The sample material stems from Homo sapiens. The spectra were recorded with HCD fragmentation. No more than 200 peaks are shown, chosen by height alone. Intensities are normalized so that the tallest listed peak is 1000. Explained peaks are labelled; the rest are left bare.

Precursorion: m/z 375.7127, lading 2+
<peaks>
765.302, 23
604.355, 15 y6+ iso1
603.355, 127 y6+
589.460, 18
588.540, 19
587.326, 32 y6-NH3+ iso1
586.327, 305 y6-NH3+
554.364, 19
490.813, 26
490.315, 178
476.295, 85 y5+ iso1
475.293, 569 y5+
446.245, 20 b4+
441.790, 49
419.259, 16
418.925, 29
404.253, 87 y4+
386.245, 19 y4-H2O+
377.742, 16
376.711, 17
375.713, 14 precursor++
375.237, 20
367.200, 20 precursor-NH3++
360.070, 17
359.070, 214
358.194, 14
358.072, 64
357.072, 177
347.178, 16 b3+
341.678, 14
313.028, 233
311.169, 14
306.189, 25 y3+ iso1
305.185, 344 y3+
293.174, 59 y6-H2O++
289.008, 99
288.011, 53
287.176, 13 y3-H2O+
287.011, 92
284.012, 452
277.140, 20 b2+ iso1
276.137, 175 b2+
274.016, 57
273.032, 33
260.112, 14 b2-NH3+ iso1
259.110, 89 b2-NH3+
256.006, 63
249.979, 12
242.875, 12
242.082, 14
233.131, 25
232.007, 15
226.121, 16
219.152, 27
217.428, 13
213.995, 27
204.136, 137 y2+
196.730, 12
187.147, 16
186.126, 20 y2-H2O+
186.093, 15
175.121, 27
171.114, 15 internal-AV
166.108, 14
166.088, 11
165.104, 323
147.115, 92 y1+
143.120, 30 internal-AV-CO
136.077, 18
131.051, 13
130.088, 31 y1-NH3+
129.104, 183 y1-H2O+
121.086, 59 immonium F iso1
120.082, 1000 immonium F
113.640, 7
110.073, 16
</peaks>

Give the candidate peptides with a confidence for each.
FQAVTGK
Confidence in the match: confident, 99%
Also possible: none in contention

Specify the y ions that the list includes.
y1, y2, y3, y4, y5 and y6.

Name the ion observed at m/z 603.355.
Assignment for m/z 603.355: y6+, i.e. the last 6 residues (QAVTGK), charge 1+.

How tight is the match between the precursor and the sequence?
+4.9 ppm, based on a calculated m/z of 375.7109.